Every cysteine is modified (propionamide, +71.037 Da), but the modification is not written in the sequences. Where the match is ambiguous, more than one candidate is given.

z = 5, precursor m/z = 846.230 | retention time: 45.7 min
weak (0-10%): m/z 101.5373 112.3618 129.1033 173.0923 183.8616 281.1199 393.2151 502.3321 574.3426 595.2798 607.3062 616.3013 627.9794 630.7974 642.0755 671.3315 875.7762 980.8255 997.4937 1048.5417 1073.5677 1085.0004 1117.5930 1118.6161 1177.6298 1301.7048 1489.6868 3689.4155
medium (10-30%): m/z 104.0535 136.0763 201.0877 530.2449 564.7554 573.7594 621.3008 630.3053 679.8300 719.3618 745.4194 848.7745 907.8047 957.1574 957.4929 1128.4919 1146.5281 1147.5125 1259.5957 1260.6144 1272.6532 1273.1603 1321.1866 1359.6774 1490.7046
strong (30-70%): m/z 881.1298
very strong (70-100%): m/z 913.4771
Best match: AEVDDREPFSIVMPPPNVTGQLHMGHALDNTLQDILTR
Estimated probability: 0.90
Other contenders: -
Mods: none; Chemical formula: C183H292N52O59S2; Explained intensity: 70%; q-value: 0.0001; Protein match: Valine--tRNA ligase (valS, A0A1M6FKP0); Location: 31-68; Measured neutral mass: 4226.114 Da; Residues the ladder does not order: A1-E2, V3-F9, P16-V18, T19-G25, H26-A27, L28-L32, Q33-D34, I35-R38
Assigned peaks: 913.4771: y25+++; 881.1298: y24+++; 957.4929: y26+++ isotope; 1259.5957: b11; 1273.1603: y23++ isotope; 1146.5281: b10; 621.3008: b11-H2O++; 564.7554: b10-H2O++; 745.4194: y6; 1321.1866: y24++; 679.8300: b12++; 630.3053: b11++; 573.7594: b10++; 848.7745: y23+++; 104.0535: M immonium; 1128.4919: b10-H2O; 1359.6774: b25++; 530.2449: b9++; 957.1574: y26+++; 1272.6532: y23++; 201.0877: b2; 1117.5930: y20++; 1489.6868: b13; 1301.7048: y11; 671.3315: b12-NH3++; 997.4937: b18++; 173.0923: a2; 502.3321: y4

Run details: Taxonomy: Desulfofundulus sp. TPOSR. Conditions of this sample: strain: TPOSR (DSM 110707); genome: GCF_011393055.1; material: cells; treatment: lactate (20 mM) as electron donor; time: mid-exponential phase. The protease used was trypsin. The instrument was Orbitrap Exploris 480, and the fragmentation method was HCD.